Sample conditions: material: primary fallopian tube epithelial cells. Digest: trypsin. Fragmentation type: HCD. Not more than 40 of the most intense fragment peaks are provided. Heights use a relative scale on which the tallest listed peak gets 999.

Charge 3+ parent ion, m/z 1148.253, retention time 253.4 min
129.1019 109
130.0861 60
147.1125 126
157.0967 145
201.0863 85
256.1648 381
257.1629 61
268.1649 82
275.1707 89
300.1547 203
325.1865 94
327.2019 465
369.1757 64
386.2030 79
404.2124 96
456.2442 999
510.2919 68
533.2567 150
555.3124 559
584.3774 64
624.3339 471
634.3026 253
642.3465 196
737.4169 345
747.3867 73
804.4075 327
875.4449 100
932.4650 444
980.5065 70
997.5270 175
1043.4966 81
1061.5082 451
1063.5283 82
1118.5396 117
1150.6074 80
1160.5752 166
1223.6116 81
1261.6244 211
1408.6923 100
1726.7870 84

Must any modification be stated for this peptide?
Yes, specifically carbamylation on the N-terminus and carbamidomethylation on C18.

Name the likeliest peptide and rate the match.
[+43.0058]-LVAEVSLQNPLPVALEGC[+57.0215]TFTVEGAGLTEEQK, near certain

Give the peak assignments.
456.2442 = b4+ | 555.3124 = b5+ | 624.3339 = b6-H2O+ | 327.2019 = b3+ | 1061.5082 = y10+ | 932.4650 = y9+ | 256.1648 = b2+ | 737.4169 = b7-H2O+ | 804.4075 = y7+ | 634.3026 = y5+ | 1261.6244 = y12+ | 300.1547 = int(VAE) | 642.3465 = b6+ | 997.5270 = b9+ | 1160.5752 = y11+ | 533.2567 = y4+ | 157.0967 = b1+ | 147.1125 = y1+ | 1118.5396 = y21++ | 129.1019 = a1+ | 1408.6923 = y13+ | 875.4449 = y8+ | 404.2124 = y3+ | 325.1865 = int(NPL) | 275.1707 = y2+ | 201.0863 = int(AE) | 1726.7870 = y16+ | 268.1649 = int(PVA) | 1043.4966 = y10-H2O+ | 1223.6116 = y23++ | 386.2030 = y3-H2O+ | 747.3867 = y6+ | 980.5065 = b9-NH3+ | 510.2919 = int(PVALE) | 130.0861 = y1-NH3+

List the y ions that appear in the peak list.
y1, y2, y3, y4, y5, y6, y7, y8, y9, y10, y11, y12, y13, y16, y21 and y23.

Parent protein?
Protein-glutamine gamma-glutamyltransferase 2 (TGM2, P21980), residues 603 to 634.

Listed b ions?
b1, b2, b3, b4, b5, b6 and b9.